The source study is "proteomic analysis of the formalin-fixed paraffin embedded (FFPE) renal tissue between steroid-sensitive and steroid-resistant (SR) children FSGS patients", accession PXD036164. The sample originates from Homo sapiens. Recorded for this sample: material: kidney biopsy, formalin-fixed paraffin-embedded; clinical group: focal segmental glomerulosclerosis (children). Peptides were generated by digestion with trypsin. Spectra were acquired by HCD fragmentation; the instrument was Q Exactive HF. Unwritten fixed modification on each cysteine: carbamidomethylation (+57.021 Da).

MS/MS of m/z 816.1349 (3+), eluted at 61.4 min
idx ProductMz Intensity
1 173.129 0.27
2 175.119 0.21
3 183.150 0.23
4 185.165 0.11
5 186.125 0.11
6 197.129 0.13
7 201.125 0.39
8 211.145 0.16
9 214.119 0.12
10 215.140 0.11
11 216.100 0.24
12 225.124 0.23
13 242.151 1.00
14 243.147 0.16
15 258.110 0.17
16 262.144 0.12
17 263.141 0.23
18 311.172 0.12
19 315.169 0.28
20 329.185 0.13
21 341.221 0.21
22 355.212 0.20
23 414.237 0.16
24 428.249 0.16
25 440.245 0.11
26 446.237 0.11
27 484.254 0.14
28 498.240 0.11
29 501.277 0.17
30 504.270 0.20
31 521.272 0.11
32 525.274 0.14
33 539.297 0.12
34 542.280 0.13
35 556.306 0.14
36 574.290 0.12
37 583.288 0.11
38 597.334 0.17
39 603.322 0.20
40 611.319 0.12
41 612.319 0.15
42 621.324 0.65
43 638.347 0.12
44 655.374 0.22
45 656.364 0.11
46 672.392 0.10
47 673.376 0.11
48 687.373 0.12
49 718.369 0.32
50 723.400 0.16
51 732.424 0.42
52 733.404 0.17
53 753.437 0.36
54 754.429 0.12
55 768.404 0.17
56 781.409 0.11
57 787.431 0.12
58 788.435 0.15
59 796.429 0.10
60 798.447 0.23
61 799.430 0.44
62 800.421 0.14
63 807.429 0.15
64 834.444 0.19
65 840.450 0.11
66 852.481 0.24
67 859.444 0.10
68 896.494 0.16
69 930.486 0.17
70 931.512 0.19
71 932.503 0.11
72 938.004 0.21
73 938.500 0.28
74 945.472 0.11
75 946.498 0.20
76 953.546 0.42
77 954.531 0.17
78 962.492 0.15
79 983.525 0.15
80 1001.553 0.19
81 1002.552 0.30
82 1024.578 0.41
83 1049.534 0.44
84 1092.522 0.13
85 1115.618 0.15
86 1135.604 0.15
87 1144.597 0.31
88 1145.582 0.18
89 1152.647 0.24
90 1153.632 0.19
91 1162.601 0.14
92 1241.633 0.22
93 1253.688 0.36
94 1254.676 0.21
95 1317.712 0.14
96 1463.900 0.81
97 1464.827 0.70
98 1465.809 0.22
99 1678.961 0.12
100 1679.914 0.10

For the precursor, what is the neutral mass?
2445.383 Da, found by subtracting 1.00728 from the m/z and multiplying the difference by 3.

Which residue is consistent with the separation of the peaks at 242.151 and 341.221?
A gap of 99.070 fits valine (V), residue mass 99.068.

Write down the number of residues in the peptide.
A total of 22 residues.

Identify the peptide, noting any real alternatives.
1. LQVTNVLSQPLTQATVK[+27.9949]LEHAK, good, 90%

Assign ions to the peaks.
y2-NH3 201.125; b2-NH3 225.124; b2 242.151; internal-QVT-H2O 311.172; internal-VTN 315.169; internal-QVT 329.185; b3 341.221; y3 355.212; internal-VTNV 414.237; internal-TNVL 428.249; y4 484.254; y9-NH3++ 504.270; b5 556.306; y5 597.334; b6-NH3 638.347; b6 655.374; y13-H2O++ 723.400; y13++ 732.424; y6 753.437; y14-H2O++ 787.431; y14++ 796.429; y7 852.481; y16++ 896.494; y8 953.546; y9 1024.578; y10-NH3 1135.604; y10 1152.647; y11 1253.688